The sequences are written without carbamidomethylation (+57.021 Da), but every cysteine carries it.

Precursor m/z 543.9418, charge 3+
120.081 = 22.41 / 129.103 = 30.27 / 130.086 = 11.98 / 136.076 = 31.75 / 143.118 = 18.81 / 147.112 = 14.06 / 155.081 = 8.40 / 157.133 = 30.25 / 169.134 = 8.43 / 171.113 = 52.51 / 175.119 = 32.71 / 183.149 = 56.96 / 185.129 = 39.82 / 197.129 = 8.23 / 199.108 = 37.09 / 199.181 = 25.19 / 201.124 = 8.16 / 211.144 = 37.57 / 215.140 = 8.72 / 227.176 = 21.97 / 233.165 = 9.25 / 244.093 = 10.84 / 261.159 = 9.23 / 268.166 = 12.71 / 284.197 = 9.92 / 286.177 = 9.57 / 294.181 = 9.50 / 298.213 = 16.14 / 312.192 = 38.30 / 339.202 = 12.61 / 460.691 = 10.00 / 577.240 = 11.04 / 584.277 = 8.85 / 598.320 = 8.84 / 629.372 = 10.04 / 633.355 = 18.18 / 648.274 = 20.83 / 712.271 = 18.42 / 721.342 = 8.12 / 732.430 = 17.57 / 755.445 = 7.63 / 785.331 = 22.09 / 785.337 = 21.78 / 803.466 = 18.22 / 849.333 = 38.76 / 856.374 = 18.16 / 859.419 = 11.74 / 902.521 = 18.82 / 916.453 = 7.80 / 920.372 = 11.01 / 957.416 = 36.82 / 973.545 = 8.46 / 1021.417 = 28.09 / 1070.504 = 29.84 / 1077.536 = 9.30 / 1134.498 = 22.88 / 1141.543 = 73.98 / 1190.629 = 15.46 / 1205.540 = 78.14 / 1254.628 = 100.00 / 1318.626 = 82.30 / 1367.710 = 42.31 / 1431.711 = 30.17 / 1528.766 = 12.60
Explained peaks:
171.11 a2
175.12 y1
199.11 b2
268.17 internal-ALT-18
284.20 a3
286.18 internal-ALT
294.18 b3-18
298.21 internal-IIA
312.19 b3
460.69 y8(2+)
577.24 y5-64
648.27 y6-64
712.27 y6
785.34 y7-64
849.33 y7
856.37 y8-64
920.37 y8
957.42 y9-64
1021.42 y9
1070.50 y10-64
1134.50 y10
1141.54 y11-64
1205.54 y11
1254.63 y12-64
1318.63 y12
1367.71 y13-64
1431.71 y13
1528.77 y14
What it could be:
* TPIIALTAHAM(ox)M(ox)GDR, 99%
Chemical formula: C68H116N20O22S2
Theoretical neutral mass: 1628.8014 Da
Precursor mass error: +1.3 ppm
Share of listed intensity explained: 60%
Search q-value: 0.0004
Protein: histidine kinase (SMACR_00616, A0A8S8ZHC5)
Protein positions: 1163-1177
Species: Sordaria macrospora
Residues whose order the peaks leave open: A10-D14

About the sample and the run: The sample material stems from Sordaria macrospora. Enzyme: trypsin. Acquisition instrument: Q Exactive HF. The peak lists were processed by MaxQuant, which moves fragments of known charge to their 1+ m/z.